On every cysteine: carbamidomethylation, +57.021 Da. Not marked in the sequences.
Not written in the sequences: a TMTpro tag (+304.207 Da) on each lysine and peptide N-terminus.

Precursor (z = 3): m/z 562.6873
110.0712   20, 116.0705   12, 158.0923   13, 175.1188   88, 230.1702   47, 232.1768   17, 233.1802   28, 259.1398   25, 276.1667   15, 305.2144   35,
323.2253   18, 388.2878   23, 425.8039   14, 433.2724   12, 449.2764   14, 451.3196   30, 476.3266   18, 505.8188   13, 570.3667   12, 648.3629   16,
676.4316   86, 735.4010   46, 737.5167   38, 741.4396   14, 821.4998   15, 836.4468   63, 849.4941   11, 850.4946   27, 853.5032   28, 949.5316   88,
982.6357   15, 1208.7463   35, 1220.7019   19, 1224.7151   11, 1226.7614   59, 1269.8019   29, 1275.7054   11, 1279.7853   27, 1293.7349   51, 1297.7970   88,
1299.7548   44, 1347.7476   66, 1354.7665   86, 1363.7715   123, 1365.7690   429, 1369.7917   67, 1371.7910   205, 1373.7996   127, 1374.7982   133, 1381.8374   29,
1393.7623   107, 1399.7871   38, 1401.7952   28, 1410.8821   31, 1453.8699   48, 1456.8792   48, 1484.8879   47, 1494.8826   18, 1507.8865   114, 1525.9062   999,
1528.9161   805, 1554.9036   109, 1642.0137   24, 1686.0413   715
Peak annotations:
| m/z | ion |
|---|---|
| 175.1188 | y1 +R |
| 276.1667 | y2 +T |
| 648.3629 | y6 |
| 735.4010 | y7 +S |
| 836.4468 | y8 +T |
| 949.5316 | y9 +L |
| 737.5167 | b1 +K |
| 425.8039 | b2²⁺ +L |
| 476.3266 | b3²⁺ +T |
| 570.3667 | b5²⁺ +ST |
| 1226.7614 | b6 +S |
| 1297.7970 | b7 +A |
| 1410.8821 | b8 +I |
| 158.0923 | y1-NH3 |
| 259.1398 | y2-NH3 |
| 1208.7463 | b6-H2O |
| 1279.7853 | b7-H2O |
| 1269.8019 | a7 |
| 1686.0413 | precursor |
| 305.2144 | cleaved tag |
Match: KLTSTSAITR
P(correct): 90%
Chemical formula: C61[13C]14H134N16[15N]4O22; Monoisotopic mass: 1685.0333 Da; Mass error: +4.0 ppm; Share of listed intensity explained: 26%; Cleavages seen: 9 of 9; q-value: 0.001; Source protein: Phosphofurin acidic cluster sorting protein 1 (Pacs1, O88588); Residues: 315-324; Taxon: Rattus norvegicus; Precursor neutral mass: 1685.040 Da; Residues the ladder does not order: none

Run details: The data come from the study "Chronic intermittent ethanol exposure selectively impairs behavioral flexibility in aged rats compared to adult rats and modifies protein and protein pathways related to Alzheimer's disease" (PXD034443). Organism of origin: Rattus norvegicus. Recorded for this sample: material: hippocampus; time: aged (70 weeks old at start); tmt mix: ethanol gavage and water gavage rats; fraction: 19. Protease: trypsin. The instrument was Q Exactive HF.